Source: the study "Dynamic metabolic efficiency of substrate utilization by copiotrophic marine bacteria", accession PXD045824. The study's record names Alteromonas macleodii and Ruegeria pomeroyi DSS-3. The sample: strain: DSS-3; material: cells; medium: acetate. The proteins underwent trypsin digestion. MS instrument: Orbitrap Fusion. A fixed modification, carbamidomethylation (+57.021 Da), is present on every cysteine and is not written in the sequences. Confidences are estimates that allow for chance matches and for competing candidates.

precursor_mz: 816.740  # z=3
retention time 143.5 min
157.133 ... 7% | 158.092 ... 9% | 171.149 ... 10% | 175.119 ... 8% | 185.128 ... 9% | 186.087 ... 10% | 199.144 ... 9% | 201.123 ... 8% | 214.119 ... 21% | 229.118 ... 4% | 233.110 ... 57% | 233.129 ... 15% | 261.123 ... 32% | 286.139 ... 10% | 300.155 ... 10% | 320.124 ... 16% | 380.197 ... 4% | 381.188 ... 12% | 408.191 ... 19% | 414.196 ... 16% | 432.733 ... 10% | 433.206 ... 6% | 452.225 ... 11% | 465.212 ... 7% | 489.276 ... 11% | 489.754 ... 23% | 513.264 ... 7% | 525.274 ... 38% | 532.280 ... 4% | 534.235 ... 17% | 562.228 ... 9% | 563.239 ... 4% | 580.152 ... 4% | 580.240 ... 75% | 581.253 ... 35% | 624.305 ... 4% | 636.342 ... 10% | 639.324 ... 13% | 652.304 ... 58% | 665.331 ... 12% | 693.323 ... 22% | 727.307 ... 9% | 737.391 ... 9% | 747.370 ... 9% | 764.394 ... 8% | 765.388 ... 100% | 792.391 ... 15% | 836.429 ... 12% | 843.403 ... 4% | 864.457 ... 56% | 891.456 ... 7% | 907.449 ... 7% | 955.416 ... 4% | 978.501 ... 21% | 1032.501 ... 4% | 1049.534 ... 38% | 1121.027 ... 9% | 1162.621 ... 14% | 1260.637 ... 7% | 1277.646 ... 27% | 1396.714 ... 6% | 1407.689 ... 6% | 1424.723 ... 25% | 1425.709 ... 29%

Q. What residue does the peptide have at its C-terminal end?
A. D, aspartate.

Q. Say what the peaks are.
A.
mz,ion
233.11,y2
381.19,b4
452.23,b5
652.30,b7
765.39,b8
864.46,b9
432.73,b9²⁺
978.50,b10
489.75,b10²⁺
1049.53,b11
525.27,b11²⁺
1162.62,b12
1277.65,b13
639.32,b13²⁺
1424.72,b14
1032.50,b11-NH3
1407.69,b14-NH3
907.45,b17-H2O²⁺
737.39,a8
1396.71,a14
157.13,AI-CO internal
158.09,NA-CO internal
171.15,VV-CO internal
185.13,AI internal
186.09,NA internal
199.14,VV internal
201.12,LD-CO internal
214.12,VN internal
229.12,LD internal
233.13,PY-CO internal
261.12,PY internal
286.14,GDL internal
300.16,ALD internal
320.12,FGD internal
408.19,FPY internal
414.20,NALD internal
433.21,FGDL internal
465.21,PYFG internal
580.24,PYFGD internal
693.32,PYFGDL internal

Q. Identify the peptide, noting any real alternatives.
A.
* SGVHAEAIVNALDFPYFGDLVVD	99%

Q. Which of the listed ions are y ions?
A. y2.